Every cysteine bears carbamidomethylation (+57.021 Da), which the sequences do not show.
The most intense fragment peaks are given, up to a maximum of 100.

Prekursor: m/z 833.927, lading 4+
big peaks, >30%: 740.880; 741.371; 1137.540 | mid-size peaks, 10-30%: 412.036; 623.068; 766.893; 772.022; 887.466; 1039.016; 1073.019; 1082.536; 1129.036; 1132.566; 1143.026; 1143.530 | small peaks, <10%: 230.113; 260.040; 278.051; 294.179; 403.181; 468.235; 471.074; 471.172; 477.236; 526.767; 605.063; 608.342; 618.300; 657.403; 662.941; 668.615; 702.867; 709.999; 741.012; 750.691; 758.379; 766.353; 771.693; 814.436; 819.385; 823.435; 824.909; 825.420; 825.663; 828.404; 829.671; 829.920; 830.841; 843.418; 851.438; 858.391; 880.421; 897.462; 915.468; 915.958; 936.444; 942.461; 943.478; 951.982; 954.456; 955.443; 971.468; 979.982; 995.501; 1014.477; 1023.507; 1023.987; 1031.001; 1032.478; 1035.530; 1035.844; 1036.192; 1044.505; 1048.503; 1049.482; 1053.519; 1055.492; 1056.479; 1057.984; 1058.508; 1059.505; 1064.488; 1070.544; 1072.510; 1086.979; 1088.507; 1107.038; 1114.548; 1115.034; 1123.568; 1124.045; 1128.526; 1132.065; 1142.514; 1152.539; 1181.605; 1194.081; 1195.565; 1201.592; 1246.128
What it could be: {"QTEELNKQVVSSSEQLQSCQTEIIELRR": "99%"}
Mods: only the fixed ones
Molecular formula: C137H234N42O52S
Calculated mass: 3331.6678 Da
Share of listed intensity explained: 29%
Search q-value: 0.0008
Neutral mass: 3331.679 Da
Order not fixed by the main ion series: Q1-T2, E3-K7, S18-C19, T21-R27
Fragment matches:
| m/z | ion |
|---|---|
| 702.867 | y11++ |
| 766.893 | y12++ |
| 823.435 | y13++ |
| 887.466 | y14++ |
| 951.982 | y15++ |
| 995.501 | y16++ |
| 1039.016 | y17++ |
| 1082.536 | y18++ |
| 1132.065 | y19++ |
| 1181.605 | y20++ |
| 230.113 | b2 |
| 843.418 | b7 |
| 971.468 | b8 |
| 1070.544 | b9 |
| 1088.507 | b19++ |
| 1152.539 | b20++ |
| 1053.519 | b27+++ |
| 758.379 | y12-NH3++ |
| 814.436 | y13-H2O++ |
| 943.478 | y15-NH3++ |
| 471.172 | b4-NH3 |
| 954.456 | b8-NH3 |
| 477.236 | b8-H2O++ |
| 526.767 | b9-H2O++ |
| 1143.530 | b20-H2O++ |
| 829.671 | prec-NH3++++ |
| 829.920 | prec-NH3++++ M+1 |
| 1132.566 | y19++ M+1 |

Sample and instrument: Species listed for the study: Homo sapiens and Mus musculus. Digestion protease: trypsin. Acquisition was done on Q Exactive.